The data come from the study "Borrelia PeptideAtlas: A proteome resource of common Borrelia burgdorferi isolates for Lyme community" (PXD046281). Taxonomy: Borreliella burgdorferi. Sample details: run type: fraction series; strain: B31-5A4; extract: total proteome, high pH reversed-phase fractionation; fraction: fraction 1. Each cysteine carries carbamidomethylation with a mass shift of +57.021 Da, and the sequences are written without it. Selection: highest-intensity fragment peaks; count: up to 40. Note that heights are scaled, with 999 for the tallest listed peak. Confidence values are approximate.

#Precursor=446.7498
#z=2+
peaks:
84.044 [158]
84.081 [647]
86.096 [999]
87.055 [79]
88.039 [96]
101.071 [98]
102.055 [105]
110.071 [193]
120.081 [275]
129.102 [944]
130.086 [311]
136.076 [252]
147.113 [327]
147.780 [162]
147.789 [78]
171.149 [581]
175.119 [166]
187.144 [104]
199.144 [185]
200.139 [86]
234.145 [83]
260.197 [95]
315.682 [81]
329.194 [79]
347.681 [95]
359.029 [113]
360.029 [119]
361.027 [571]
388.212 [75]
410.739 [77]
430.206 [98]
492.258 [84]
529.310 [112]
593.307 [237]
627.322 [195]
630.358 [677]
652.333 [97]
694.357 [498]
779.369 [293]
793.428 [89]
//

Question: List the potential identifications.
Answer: VVTM(+15.99)AVTR (prob. 99%)

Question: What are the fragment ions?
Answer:
* 171.149 = a2
* 175.119 = y1
* 199.144 = b2
* 315.682 = y6-CH4SO^2+
* 347.681 = y6^2+
* 388.212 = y7-H2O^2+
* 529.310 = y5-CH4SO
* 593.307 = y5
* 630.358 = y6-CH4SO
* 694.357 = y6
* 793.428 = y7

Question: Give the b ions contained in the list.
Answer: b2.

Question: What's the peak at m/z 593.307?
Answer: m/z 593.307 = y5; the last 5 residues (MAVTR), charge 1+.

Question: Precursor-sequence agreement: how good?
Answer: The deviation from the calculated m/z of 446.7497 is +0.3 ppm.